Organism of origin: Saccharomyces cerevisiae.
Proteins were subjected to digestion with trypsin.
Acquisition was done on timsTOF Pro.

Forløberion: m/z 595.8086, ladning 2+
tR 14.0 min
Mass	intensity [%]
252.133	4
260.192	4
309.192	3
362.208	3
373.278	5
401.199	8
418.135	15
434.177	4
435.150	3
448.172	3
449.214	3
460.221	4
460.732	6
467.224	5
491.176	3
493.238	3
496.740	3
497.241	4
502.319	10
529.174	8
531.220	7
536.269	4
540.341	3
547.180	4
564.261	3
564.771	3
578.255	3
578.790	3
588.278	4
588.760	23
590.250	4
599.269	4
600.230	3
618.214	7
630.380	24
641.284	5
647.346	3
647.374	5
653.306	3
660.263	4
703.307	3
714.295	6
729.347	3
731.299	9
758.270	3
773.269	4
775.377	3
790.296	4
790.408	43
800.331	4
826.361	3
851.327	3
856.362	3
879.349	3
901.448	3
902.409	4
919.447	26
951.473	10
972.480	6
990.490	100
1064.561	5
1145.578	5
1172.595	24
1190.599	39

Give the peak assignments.
260.192: y2, 373.278: y3, 502.319: y4, 630.380: y5, 790.408: y6, 919.447: y7, 460.221: y7 2+, 990.490: y8, 401.199: b4, 901.448: y7-H2O, 902.409: y7-NH3, 972.480: y8-H2O, 1190.599: precursor, 418.135: EC[Carbamidomethyl]Q internal, 531.220: C[Carbamidomethyl]QEL internal, 547.180: EC[Carbamidomethyl]QE internal

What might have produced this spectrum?
SLAEC[Carbamidomethyl]QELLK [confident, 99%]

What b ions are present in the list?
b4.